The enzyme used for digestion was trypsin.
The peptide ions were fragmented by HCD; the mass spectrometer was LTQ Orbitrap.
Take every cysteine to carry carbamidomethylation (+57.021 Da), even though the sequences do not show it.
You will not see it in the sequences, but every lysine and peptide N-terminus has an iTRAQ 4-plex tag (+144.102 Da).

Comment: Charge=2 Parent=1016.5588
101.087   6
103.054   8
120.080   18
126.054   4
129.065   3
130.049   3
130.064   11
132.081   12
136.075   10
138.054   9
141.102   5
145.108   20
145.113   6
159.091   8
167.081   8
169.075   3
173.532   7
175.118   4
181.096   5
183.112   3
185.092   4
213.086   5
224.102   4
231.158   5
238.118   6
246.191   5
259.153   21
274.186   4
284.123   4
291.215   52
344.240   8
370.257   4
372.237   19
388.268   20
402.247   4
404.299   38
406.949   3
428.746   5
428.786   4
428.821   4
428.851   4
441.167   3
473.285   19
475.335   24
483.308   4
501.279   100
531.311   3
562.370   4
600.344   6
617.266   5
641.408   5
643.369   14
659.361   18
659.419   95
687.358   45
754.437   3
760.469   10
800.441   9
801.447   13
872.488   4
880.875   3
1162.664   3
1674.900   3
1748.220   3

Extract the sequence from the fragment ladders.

Precursor: m/z 1016.5588; charge: 2+; neutral mass: 2031.103 Da.

The y-ion series, read from the C-terminus, with a start of 19.018 (water plus a proton):
y1 291.215: +272.197 = K(+144.10)
y2 404.299: +113.084 = L/I
y3 475.335: +71.036 = A
y4 562.370: +87.035 = S
y5 659.419: +97.049 = P
y6 760.469: +101.050 = T
Whole peptide (MH+) minus the last y ion: 1271.64 = an unassigned stretch

b ladder (N-terminus first), start = proton (1.007):
b1 259.153: +258.146 = N with the terminal +144.10
b2 372.237: +113.084 = L/I
b3 501.279: +129.042 = E
b4 687.358: +186.079 = W
b5 800.441: +113.083 = L/I

b 800.441 plus y 760.469 differs from the neutral mass plus two protons by 472.21 = an unassigned stretch

What the steps support is NLEWL[472.21 Da]TPSALK; they leave the rest open. Any L could be I.

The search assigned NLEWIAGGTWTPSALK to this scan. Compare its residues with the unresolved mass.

472.21 = AGGTW (calculated 472.207)
Whole peptide: calculated 2031.103 Da, measured 2031.103.

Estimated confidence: 99%
Assigned peaks: 129.07 (internal AG) | 145.11 (cleaved tag) | 159.09 (W immonium) | 167.08 (internal PS-H2O) | 185.09 (internal PS) | 231.16 (a1) | 259.15 (b1) | 274.19 (y1-NH3) | 291.22 (y1) | 344.24 (a2) | 372.24 (b2) | 404.30 (y2) | 473.29 (a3) | 475.34 (y3) | 501.28 (b3) | 562.37 (y4) | 641.41 (y5-H2O) | 659.36 (a4) | 659.42 (y5) | 687.36 (b4) | 760.47 (y6) | 800.44 (b5)